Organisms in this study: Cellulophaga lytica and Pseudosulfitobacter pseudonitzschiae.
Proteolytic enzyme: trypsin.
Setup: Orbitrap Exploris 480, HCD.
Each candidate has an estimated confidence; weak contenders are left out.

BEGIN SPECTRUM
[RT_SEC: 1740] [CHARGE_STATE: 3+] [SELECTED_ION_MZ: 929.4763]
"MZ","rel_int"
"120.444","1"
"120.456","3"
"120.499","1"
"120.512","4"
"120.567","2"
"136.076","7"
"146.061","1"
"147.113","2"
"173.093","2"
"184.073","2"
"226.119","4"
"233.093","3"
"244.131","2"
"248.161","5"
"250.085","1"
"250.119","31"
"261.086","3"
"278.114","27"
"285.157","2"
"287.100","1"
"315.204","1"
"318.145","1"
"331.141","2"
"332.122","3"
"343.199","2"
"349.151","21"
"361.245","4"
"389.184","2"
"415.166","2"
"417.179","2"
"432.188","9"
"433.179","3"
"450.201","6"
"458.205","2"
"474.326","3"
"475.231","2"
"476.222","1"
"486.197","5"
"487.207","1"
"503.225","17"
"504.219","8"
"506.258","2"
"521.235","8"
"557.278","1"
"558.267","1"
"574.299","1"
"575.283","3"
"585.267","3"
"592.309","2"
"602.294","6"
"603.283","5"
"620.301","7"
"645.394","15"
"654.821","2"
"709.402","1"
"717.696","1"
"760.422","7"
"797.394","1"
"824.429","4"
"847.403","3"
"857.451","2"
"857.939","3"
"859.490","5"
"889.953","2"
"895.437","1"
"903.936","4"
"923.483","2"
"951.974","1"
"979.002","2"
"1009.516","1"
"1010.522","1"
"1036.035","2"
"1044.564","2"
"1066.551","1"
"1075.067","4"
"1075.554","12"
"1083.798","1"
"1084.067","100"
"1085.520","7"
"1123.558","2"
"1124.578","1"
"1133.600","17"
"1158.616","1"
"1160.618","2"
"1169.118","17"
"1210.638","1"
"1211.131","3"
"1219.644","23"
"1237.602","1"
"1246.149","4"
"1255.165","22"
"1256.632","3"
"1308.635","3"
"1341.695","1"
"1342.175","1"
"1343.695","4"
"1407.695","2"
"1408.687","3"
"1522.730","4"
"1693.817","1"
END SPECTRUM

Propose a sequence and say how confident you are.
{"NYATAVPIQDRVDNANNAVDGNLLTK": "99%"}

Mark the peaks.
1084.067 (y20 2+); 250.119 (a2); 278.114 (b2); 1219.644 (y23 2+); 1255.165 (y24 2+); 349.151 (b3); 1133.600 (y21 2+); 503.225 (b5-H2O); 1169.118 (y22 2+); 645.394 (y6); 1075.554 (y20-NH3 2+); 432.188 (b4-H2O); 521.235 (b5); 620.301 (b6); 760.422 (y7); 136.076 (Imm-Y); 450.201 (b4); 602.294 (b6-H2O); 603.283 (b6-NH3); 248.161 (y2); 859.490 (y8); 1343.695 (y13); 361.245 (y3); 1075.067 (y20-H2O 2+); 1246.149 (y24-H2O 2+); 226.119 (internal ATA-H2O); 433.179 (b4-NH3); 332.122 (b3-NH3); 1211.131 (y23-NH3 2+); 474.326 (y4); 261.086 (b2-NH3); 857.451 (y16 2+); 331.141 (b3-H2O); 592.309 (a6); 244.131 (internal ATA); 1044.564 (y10); 285.157 (internal NAV); 923.483 (precursor-H2O 3+); 147.113 (y1); 1160.618 (y22-NH3 2+); 173.093 (internal AT); 343.199 (internal ATAV); 979.002 (y18 2+); 287.100 (internal DGN); 1124.578 (y21-H2O 2+); 1158.616 (y11); 709.402 (internal PIQDRV); 1210.638 (y23-H2O 2+)